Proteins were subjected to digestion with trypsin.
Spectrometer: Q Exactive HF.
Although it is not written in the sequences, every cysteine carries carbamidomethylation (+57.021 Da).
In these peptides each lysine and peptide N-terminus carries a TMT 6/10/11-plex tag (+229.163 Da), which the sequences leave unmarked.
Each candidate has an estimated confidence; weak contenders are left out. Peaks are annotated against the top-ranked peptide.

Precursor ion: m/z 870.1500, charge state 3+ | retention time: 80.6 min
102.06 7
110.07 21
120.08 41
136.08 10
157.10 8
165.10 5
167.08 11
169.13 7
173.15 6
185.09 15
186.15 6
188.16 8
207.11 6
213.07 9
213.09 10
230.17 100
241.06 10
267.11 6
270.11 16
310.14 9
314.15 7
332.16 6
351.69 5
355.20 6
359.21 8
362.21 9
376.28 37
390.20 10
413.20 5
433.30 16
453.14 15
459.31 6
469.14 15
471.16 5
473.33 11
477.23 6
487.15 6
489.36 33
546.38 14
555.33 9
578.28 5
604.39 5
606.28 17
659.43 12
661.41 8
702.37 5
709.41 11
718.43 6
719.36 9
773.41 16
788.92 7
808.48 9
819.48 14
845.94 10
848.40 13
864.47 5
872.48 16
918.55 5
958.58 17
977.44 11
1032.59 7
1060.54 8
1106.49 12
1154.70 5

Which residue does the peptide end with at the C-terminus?
The residue is lysine (K).

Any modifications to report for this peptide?
Yes, this peptide carries oxidation on M4.

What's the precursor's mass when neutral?
The calculation (m/z − 1.00728) × 3 returns 2607.428 Da.

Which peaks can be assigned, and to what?
376.28 (y1); 433.30 (y2); 546.38 (y3); 661.41 (y4); 958.58 (y7); 1154.70 (y9); 359.21 (b1); 555.33 (b3); 702.37 (b4); 773.41 (b5); 872.48 (b6); 709.41 (b5-CH4SO); 808.48 (b6-CH4SO); 864.47 (prec-NH3^3); 270.11 (internal PGD); 413.20 (internal PSLD); 102.06 (imm E); 230.17 (intact tag)

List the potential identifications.
EPVM[+15.9949]AVPGDLAEPVPSLDLGK
Assignment confidence: very strong
Other possibilities: none found

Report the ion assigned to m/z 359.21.
The peak at m/z 359.21 comes from b1, that is, the first residue (E), charge 1+.